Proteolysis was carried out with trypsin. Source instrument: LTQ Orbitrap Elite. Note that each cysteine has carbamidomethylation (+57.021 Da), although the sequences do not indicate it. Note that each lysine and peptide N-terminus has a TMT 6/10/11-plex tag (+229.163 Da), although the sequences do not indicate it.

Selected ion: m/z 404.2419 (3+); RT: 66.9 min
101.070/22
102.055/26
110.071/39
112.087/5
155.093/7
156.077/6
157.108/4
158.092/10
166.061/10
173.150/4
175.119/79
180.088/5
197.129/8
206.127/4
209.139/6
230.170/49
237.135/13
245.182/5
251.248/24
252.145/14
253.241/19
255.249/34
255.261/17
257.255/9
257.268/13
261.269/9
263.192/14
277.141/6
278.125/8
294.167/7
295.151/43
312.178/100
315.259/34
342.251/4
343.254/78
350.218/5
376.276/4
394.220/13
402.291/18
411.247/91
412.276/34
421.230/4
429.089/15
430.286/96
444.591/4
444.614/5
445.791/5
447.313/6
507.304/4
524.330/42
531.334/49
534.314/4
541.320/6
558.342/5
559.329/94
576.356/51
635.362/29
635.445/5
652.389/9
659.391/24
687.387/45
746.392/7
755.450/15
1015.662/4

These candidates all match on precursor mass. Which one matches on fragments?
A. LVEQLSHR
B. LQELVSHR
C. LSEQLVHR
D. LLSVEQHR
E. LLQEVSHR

Select C (LSEQLVHR). Matched b and y ions by option: 3 for A, 3 for B, 10 for C, 3 for D and 3 for E.

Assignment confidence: 0.99
Fragment annotation: imm. Q = 101.070, imm. E = 102.055, imm. H = 110.071, imm. R-NH3 = 112.087, y(1)-H2O = 157.108, y(1)-NH3 = 158.092, y(1) = 175.119, y(3)++ = 206.127, internal VH-CO = 209.139, tag ion = 230.170, internal VH = 237.135, y(2)-H2O = 294.167, y(2)-NH3 = 295.151, y(2) = 312.178, a(1) = 315.259, b(1) = 343.254, internal LVH = 350.218, y(3)-NH3 = 394.220, a(2) = 402.291, y(3) = 411.247, b(2)-H2O = 412.276, b(2) = 430.286, y(4)-NH3 = 507.304, y(4) = 524.330, a(3) = 531.334, b(3)-H2O = 541.320, b(3) = 559.329, y(5)-NH3 = 635.362, y(5) = 652.389, a(4) = 659.391, b(4) = 687.387